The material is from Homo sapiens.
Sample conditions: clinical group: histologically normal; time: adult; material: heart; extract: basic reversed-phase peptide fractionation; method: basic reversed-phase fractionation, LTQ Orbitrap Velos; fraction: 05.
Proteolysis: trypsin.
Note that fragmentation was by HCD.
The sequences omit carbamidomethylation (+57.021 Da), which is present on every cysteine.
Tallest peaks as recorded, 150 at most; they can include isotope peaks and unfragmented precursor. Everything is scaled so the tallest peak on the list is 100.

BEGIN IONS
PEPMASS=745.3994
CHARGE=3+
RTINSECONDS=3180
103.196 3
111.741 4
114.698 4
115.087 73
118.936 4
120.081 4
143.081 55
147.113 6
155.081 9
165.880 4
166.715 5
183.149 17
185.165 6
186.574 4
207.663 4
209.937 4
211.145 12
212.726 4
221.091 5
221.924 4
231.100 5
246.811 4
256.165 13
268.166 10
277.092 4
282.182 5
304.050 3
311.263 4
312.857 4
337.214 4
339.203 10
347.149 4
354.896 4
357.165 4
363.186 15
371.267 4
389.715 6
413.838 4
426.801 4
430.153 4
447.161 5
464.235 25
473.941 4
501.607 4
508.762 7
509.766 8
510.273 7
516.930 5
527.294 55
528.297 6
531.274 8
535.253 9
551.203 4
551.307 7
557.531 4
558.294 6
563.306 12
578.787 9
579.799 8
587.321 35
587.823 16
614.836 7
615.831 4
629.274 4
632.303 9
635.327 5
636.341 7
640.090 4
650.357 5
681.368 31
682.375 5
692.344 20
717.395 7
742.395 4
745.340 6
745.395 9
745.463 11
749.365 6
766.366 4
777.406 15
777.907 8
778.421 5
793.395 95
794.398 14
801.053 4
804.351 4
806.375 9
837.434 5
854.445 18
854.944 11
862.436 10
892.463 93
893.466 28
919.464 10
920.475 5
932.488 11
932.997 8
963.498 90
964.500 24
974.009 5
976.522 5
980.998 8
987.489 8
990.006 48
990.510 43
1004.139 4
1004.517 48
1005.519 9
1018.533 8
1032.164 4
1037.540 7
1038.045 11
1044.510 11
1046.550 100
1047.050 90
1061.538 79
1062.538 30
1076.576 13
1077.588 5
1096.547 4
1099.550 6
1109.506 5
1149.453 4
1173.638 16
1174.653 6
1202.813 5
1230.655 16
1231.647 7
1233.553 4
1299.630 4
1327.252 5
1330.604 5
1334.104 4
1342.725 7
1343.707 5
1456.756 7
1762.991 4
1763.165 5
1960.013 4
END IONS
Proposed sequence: (carb)-VLDRPGPPEGPLAVTEVTSEK (prob. 99%)
Error: +7.8 ppm
Intensity explained: 79%
Protein match: Titin (TTN, Q8WZ42)
Residues: 22478-22498
Observed mass: 2233.176 Da
Order not fixed by the main ion series: P5-G6, P8-E9, S19-E20
Matched peaks: 115.09 = a1; 143.08 = b1; 147.11 = y1; 155.08 = int(PG); 183.15 = int(PL-28); 211.15 = int(PL); 231.10 = int(TE); 256.17 = b2; 268.17 = int(GPL); 282.18 = int(PLA); 339.20 = int(GPLA); 363.19 = y3; 389.72 = b7(2+); 464.24 = y4; 527.29 = b4; 528.30 = b4 iso1; 531.27 = b10(2+); 535.25 = int(PGPPEG); 563.31 = y5; 579.80 = b11(2+); 587.32 = y11(2+); 587.82 = y11(2+) iso1; 615.83 = y12(2+); 636.34 = b12(2+); 681.37 = b6; 682.38 = b6 iso1; 692.34 = y6; 745.40 = parent(3+); 777.41 = y15(2+); 777.91 = y15(2+) iso1; 778.42 = b7; 793.40 = y7; 794.40 = y7 iso1; 854.45 = y17(2+); 854.94 = y17(2+) iso1; 892.46 = y8; 893.47 = y8 iso1; 932.49 = y18(2+); 933.00 = y18(2+) iso1; 963.50 = y9; 964.50 = y9 iso1; 976.52 = a9; 981.00 = y19-18(2+); 987.49 = b9-17; 990.01 = y19(2+); 990.51 = y19(2+) iso1; 1004.52 = b9; 1005.52 = b9 iso1; 1037.54 = y20-18(2+); 1038.05 = y20-17(2+); 1044.51 = b10-17; 1046.55 = y20(2+); 1047.05 = y20(2+) iso1; 1061.54 = b10; 1062.54 = b10 iso1; 1076.58 = y10; 1077.59 = y10 iso1; 1173.64 = y11; 1230.66 = y12; 1342.73 = b13; 1456.76 = y14